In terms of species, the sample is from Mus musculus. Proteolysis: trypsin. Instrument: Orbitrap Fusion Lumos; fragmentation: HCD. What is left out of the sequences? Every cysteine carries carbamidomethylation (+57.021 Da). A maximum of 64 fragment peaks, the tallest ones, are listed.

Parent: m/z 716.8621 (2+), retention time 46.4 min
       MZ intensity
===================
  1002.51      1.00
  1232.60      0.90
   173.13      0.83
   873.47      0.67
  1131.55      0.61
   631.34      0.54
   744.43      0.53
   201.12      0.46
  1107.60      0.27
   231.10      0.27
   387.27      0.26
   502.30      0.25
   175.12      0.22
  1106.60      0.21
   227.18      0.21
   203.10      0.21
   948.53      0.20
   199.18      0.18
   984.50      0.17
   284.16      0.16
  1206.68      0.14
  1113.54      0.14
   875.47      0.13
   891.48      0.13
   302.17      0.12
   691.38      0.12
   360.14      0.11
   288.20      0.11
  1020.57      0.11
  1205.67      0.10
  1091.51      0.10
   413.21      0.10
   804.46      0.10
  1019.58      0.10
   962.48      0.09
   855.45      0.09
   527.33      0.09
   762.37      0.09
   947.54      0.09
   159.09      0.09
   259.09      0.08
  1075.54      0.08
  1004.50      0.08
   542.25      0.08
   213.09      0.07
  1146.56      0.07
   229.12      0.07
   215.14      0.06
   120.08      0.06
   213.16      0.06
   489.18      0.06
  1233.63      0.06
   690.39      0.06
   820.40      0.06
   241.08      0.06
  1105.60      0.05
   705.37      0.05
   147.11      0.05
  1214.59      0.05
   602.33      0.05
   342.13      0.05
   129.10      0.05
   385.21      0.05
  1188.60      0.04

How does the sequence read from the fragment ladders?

A neutral mass of 1431.710 Da follows from the precursor at m/z 716.8621 with charge 2+.

y series | from C-terminus | start H2O + H+ (19.018):
y1 175.12: +156.10 = R
y2 288.20: +113.08 = L/I
y3 387.27: +99.07 = V
y4 502.30: +115.03 = D
y5 631.34: +129.04 = E
y6 744.43: +113.09 = L/I
y7 873.47: +129.04 = E
y8 1002.51: +129.04 = E
y9 1131.55: +129.04 = E
y10 1232.60: +101.05 = T
Between the last y ion and the whole peptide (MH+): 200.12 = a gap that may be L/I + S, or T + V (this step gives no order)

b ions read from the N-terminal end; the starting point is a proton (1.007):
b2 201.12: +200.11 = a gap that may be L/I + S, or T + V (this step gives no order)
b3 302.17: +101.05 = T

The steps fix [200.11]TEEELEDVLR, where a mass stands for residues that they leave open. Mass does not tell L from I, so L stands for either.

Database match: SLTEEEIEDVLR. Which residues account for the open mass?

200.11 Da is SL, whose residues add up to 200.116.
Whole peptide: calculated 1431.709 Da, measured 1431.710.

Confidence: 0.99
Peak identities:
175.12  y1
288.20  y2
387.27  y3
502.30  y4
631.34  y5
744.43  y6
873.47  y7
1002.51  y8
1131.55  y9
1232.60  y10
201.12  b2
302.17  b3
855.45  y7-H2O
984.50  y8-H2O
1113.54  y9-H2O
1214.59  y10-H2O
284.16  b3-H2O
413.21  b4-H2O
542.25  b5-H2O
173.13  a2
203.10  TE-CO internal
213.09  TE-H2O internal
213.16  VL internal
215.14  LT internal
231.10  TE internal
241.08  EE-H2O internal
259.09  EE internal
342.13  TEE-H2O internal
360.14  TEE internal
489.18  TEEE internal